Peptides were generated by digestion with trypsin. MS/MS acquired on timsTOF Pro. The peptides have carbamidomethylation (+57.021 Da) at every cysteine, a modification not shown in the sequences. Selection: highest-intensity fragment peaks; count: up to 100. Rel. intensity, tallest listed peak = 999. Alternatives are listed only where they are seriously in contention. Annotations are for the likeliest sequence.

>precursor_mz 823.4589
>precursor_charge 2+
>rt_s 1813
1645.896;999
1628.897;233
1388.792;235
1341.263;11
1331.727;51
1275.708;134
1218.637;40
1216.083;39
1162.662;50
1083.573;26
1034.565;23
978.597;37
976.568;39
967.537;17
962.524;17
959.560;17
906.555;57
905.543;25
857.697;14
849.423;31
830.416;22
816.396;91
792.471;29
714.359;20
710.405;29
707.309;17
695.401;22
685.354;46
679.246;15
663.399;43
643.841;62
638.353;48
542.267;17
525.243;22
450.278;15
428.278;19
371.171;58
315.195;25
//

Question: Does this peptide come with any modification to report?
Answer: None to report.

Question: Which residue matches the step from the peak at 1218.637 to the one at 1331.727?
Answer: A gap of 113.090 fits leucine or isoleucine (L/I), residue mass 113.084.

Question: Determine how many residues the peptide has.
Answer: Its length is 15 residues.

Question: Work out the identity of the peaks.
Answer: y3 at 315.195, y4 at 428.278, b5-NH3 at 525.243, b5 at 542.267, y12^2+ at 638.353, y7 at 792.471, y8 at 905.543, y9-NH3 at 959.560, b9 at 967.537, b11 at 1218.637, y12 at 1275.708, b12 at 1331.727, y13 at 1388.792, precursor at 1645.896

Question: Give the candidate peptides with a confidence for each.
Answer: AWINGQALINHLPAK (confidence 0.99)

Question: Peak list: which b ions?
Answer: b5, b9, b11 and b12.

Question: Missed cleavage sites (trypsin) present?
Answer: Missed cleavages: none.